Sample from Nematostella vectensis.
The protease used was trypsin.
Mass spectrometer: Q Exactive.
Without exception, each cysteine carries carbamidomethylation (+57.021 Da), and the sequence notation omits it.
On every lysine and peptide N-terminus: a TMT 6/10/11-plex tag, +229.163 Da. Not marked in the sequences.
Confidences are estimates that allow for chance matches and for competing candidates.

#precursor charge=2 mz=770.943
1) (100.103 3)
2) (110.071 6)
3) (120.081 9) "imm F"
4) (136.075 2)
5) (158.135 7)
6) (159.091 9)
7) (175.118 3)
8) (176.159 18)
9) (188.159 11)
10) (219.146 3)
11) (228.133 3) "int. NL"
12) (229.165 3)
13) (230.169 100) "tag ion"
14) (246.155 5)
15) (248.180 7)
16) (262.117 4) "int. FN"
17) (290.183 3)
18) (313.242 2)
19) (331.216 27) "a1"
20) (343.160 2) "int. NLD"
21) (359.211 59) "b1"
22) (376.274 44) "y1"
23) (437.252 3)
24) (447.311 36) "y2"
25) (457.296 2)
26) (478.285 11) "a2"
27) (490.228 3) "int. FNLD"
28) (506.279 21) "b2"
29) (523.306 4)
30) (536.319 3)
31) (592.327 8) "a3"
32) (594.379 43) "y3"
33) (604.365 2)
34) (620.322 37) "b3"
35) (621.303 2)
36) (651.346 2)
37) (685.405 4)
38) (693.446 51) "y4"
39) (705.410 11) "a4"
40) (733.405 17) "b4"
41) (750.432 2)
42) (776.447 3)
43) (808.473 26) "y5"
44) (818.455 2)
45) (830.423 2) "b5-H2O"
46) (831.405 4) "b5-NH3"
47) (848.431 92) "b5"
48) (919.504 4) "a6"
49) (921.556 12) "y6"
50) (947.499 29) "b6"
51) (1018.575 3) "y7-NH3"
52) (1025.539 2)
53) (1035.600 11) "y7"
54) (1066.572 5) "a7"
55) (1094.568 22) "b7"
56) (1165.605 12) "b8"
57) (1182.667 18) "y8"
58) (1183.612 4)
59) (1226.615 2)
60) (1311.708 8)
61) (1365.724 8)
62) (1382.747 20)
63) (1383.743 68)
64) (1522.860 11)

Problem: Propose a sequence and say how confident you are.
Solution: EFNLDVFAK (99%)